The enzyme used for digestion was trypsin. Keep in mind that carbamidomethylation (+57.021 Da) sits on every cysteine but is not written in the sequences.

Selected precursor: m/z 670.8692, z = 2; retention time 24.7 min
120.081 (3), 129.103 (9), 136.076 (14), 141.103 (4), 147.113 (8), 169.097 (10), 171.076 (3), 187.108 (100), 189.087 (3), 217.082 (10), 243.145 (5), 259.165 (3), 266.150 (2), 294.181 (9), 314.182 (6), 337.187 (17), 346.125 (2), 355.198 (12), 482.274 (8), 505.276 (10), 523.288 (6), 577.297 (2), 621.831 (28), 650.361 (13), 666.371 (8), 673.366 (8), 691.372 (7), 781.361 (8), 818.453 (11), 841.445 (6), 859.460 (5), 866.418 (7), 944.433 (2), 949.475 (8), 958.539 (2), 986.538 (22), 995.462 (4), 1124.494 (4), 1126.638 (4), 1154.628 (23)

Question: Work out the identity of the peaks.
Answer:
169.097	y2-H2O
187.108	y2
243.145	b2
266.150	internal PAP
314.182	b3
337.187	y4-H2O
355.198	y4
482.274	b5
505.276	internal PAPAPA
523.288	y6
650.361	b7
691.372	y8
818.453	b9
859.460	y10
958.539	a11
986.538	b11
1126.638	a13
1154.628	b13

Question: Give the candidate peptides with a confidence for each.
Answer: {"NKAPAPAPAPAPAPA": "near certain, 99%"}